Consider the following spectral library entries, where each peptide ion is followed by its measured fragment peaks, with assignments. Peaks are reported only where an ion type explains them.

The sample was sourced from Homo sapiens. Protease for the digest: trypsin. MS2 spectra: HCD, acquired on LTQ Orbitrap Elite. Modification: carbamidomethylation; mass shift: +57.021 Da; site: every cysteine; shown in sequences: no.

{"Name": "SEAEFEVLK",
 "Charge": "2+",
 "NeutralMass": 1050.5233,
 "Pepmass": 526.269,
 "data": [[120.081, 93, "immonium F"], [129.102, 164, "y1-18"], [130.086, 79, "y1-17"], [147.113, 138, "y1"], [173.092, 67, "EA-28 internal"], [183.076, 21, "EA-18 internal"], [189.087, 1000, "a2"], [199.071, 27, "b2-18"], [201.087, 117, "EA internal"], [217.082, 675, "b2"], [229.117, 26, "EV internal"], [242.185, 31, "y2-18"], [249.123, 36, "EF-28 internal"], [260.197, 196, "y2"], [270.107, 33, "b3-18"], [277.118, 176, "EF internal"], [288.118, 83, "b3"], [348.155, 77, "AEF internal"], [359.264, 149, "y3"], [376.187, 138, "FEV internal"], [388.149, 48, "EFE-18 internal"], [399.149, 17, "b4-18"], [406.161, 71, "EFE internal"], [417.160, 21, "b4"], [470.297, 27, "y4-18"], [477.196, 212, "EAEF internal"], [488.307, 94, "y4"], [505.225, 33, "EFEV internal"], [635.375, 261, "y5"], [746.407, 51, "y6-18"], [764.413, 199, "y6"], [835.454, 587, "y7"], [946.480, 33, "y8-18"]]}
ID confidence: 99%

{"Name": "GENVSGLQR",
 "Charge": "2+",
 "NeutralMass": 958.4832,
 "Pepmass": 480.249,
 "data": [[159.077, 136, "a2"], [186.123, 223, "NV-28 internal"], [187.070, 355, "b2"], [214.120, 163, "NV internal"], [301.114, 196, "b3"], [473.280, 338, "y4"], [560.313, 1000, "y5"], [773.415, 260, "y7"]]}
ID confidence: 99%